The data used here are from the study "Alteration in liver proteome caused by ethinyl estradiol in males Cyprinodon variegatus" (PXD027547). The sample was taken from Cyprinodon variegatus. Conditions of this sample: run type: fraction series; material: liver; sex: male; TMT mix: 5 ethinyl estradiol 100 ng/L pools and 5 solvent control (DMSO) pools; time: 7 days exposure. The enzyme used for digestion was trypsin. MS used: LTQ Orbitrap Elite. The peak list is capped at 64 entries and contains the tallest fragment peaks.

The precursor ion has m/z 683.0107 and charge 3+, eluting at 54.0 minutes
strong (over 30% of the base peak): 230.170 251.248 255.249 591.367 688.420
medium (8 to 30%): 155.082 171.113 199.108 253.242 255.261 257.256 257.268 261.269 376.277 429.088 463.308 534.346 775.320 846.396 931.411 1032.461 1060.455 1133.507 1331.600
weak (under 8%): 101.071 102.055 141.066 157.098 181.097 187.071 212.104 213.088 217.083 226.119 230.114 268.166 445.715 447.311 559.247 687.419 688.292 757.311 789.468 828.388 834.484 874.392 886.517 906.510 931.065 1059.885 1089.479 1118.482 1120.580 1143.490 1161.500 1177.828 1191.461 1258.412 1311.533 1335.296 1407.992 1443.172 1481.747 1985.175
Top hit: TDRGEESVGETPTPGASK[+229.1629] (prob. 0.99)
PTMs: a TMT 6/10/11-plex tag on K18
Elemental formula: C81[13C]4H140N23[15N]O34
Calculated mass: 2046.0068 Da
Precursor error: +1.7 ppm
Explained intensity: 60%
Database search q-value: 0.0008
Protein match: Splicing factor 3B subunit 1 (A0A3Q2CCI5)
Residues: 327-344
Organism: Cyprinodon variegatus
Measured neutral mass: 2046.010 Da
Order not shown by the fragments: T1-D2, R3-E5
Fragment matches: 688.420 -> y5; 591.367 -> y4; 230.170 -> tag ion; 1060.455 -> b10; 376.277 -> y1; 1032.461 -> a10; 1133.507 -> a11; 534.346 -> y3; 463.308 -> y2; 931.411 -> b9; 846.396 -> a8; 171.113 -> internal TP-CO; 775.320 -> b7; 155.082 -> internal PG; 199.108 -> internal TP; 187.071 -> internal GE; 886.517 -> y7; 102.055 -> Imm-E; 688.292 -> b6; 226.119 -> internal PGA; 181.097 -> internal TP-H2O; 1161.500 -> b11; 789.468 -> y6; 1143.490 -> b11-H2O; 874.392 -> b8; 559.247 -> b5; 157.098 -> internal VG; 757.311 -> b7-H2O; 217.083 -> b2